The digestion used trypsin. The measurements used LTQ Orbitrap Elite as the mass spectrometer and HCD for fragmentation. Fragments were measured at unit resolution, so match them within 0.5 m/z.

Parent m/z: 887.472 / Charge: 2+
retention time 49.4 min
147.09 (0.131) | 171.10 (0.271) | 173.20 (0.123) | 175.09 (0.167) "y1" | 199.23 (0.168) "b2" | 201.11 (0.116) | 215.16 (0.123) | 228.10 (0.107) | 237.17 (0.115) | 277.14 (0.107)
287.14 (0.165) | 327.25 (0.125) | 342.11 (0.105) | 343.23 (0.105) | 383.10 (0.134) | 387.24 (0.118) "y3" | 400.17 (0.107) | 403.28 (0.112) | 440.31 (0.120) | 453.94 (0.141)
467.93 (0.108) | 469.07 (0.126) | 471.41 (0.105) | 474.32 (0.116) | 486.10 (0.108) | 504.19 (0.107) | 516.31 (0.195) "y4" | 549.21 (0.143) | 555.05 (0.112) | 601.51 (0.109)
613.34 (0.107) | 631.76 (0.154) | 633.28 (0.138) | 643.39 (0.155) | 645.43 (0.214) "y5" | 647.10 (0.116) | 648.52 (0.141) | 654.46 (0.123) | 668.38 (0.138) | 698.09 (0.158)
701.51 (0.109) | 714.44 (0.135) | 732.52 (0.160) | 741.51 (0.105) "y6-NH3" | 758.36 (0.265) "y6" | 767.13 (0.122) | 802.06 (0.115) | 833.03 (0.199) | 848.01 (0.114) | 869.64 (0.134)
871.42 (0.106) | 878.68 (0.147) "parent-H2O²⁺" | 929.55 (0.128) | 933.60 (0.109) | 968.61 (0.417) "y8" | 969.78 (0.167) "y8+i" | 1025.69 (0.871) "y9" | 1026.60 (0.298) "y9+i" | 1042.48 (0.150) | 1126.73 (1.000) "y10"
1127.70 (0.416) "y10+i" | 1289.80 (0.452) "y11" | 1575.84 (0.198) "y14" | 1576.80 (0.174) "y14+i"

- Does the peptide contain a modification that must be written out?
  None.

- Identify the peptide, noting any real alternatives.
  VVDGNYTGPILEEVIR
Est. probability: 99%
Next best: none in contention

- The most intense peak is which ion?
  m/z 1126.73 is assigned as y10, that is, the last 10 residues (TGPILEEVIR), charge 1+.